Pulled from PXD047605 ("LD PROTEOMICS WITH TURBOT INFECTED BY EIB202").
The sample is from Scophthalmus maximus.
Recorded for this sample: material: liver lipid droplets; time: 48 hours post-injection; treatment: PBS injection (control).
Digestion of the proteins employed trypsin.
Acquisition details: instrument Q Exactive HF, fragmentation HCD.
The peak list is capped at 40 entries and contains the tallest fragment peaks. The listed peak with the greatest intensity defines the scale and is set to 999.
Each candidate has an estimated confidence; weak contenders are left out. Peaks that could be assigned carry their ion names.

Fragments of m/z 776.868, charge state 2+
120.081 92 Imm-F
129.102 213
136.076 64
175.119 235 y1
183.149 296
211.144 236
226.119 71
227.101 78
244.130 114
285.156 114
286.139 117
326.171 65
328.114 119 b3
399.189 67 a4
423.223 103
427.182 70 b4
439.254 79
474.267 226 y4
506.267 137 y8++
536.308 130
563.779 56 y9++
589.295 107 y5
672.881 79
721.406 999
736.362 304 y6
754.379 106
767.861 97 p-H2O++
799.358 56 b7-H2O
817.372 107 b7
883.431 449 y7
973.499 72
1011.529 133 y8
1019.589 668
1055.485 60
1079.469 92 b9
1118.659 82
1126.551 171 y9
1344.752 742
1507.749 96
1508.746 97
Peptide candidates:
1. [Gln->pyro-Glu]-QSEVDKFFDALDR (99%)
Modifications: cyclisation to pyroglutamate on the N-terminus; Molecular formula: C69H101N17O24; Theoretical neutral mass: 1551.7205 Da; Bond coverage: 8 of 12; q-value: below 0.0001; Precursor neutral mass: 1551.721 Da; Order not shown by the fragments: Q1-E3, A10-D12